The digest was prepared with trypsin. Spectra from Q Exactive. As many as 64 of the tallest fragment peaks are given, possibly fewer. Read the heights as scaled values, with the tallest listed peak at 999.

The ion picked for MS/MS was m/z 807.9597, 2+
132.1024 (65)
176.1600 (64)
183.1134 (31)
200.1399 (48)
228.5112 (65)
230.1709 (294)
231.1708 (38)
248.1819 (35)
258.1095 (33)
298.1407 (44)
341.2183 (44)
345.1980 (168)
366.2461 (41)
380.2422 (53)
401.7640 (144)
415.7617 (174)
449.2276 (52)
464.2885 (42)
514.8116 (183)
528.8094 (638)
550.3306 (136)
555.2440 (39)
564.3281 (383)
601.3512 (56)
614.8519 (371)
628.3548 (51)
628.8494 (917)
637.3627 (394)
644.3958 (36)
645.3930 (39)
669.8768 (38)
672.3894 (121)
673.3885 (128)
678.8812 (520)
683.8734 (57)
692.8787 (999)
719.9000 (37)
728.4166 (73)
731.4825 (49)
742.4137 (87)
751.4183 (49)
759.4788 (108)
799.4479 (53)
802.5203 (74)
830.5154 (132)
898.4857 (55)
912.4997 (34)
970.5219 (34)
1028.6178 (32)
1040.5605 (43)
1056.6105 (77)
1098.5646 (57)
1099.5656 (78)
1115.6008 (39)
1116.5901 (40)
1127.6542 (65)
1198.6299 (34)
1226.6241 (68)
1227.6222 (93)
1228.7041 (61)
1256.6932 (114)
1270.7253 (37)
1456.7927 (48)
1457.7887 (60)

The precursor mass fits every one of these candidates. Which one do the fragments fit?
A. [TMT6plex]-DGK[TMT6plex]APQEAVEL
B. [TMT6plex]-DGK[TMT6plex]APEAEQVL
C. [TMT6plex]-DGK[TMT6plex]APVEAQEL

[TMT6plex]-DGK[TMT6plex]APEAEQVL, option B. Totals of matched b and y ions: 8 for A, 15 for B and 7 for C.

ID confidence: near certain
Ions assigned: 132.1024 y1, 230.1709 whole tag, 231.1708 y2, 258.1095 int EQ, 298.1407 int APE, 341.2183 y3-18, 345.1980 b1, 464.2885 b5^2+, 528.8094 b6^2+, 555.2440 int PEAEQ, 564.3281 b7^2+, 628.8494 b8^2+, 683.8734 b9-18^2+, 692.8787 b9^2+, 731.4825 a3, 742.4137 b10^2+, 759.4788 b3, 799.4479 parent-17^2+, 802.5203 a4, 830.5154 b4, 1028.6178 a6, 1056.6105 b6, 1127.6542 b7, 1228.7041 a8, 1256.6932 b8, 1270.7253 y10